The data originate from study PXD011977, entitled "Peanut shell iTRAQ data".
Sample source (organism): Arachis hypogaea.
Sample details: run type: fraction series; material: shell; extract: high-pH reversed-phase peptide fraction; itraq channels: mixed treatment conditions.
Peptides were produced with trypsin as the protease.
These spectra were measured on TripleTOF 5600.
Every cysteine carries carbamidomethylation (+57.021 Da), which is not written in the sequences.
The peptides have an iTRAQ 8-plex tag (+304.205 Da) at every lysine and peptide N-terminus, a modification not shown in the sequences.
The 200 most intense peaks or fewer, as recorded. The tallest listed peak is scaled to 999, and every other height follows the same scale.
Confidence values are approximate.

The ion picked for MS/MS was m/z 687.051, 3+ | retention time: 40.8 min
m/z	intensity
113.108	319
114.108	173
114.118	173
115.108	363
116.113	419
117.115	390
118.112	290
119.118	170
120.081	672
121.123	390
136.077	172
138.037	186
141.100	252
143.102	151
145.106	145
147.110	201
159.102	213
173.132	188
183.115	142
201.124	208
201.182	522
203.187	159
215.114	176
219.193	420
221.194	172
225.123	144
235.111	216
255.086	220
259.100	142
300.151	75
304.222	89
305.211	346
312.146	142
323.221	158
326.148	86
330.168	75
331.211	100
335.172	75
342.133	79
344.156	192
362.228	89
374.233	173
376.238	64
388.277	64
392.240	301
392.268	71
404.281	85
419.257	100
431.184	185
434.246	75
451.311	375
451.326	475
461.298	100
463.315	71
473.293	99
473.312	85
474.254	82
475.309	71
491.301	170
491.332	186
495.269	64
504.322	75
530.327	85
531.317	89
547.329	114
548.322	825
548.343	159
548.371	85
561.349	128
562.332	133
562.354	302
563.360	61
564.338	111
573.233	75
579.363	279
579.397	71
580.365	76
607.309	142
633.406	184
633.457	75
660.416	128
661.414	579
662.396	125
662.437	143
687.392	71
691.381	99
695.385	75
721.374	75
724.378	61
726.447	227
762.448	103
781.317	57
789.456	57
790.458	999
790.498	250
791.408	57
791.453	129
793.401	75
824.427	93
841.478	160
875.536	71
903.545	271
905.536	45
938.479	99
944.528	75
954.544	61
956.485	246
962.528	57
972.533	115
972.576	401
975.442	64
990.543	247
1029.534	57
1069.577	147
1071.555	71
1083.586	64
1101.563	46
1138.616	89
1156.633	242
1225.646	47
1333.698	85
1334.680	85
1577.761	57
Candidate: SVGIELSLDDFQK (very strong, 99%)
Elemental formula: C78[13C]14H151N21[15N]2O29 | Share of listed intensity explained: 41% | Bond coverage: 12 of 12 | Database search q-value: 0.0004 | Observed mass: 2058.131 Da | Residues the ladder does not order: none
Fragment ions: 113.108: reporter; 114.108: reporter; 114.118: reporter; 115.108: reporter; 116.113: reporter; 117.115: reporter; 118.112: reporter; 119.118: reporter; 121.123: reporter; 300.151: internal GIE; 305.211: tag ion; 392.240: b1; 451.311: y1; 463.315: a2; 473.293: b2-H2O; 491.301: b2; 530.327: b3-H2O; 548.343: b3; 562.354: y2-NH3; 563.360: y2-NH3 13C; 579.363: y2; 580.365: y2 13C; 661.414: b4; 726.447: y3; 790.458: b5; 824.427: y4-NH3; 841.478: y4; 903.545: b6; 938.479: y5-H2O; 956.485: y5; 972.576: b7-H2O; 1069.577: y6; 1138.616: y7-H2O; 1156.633: y7; 1333.698: b10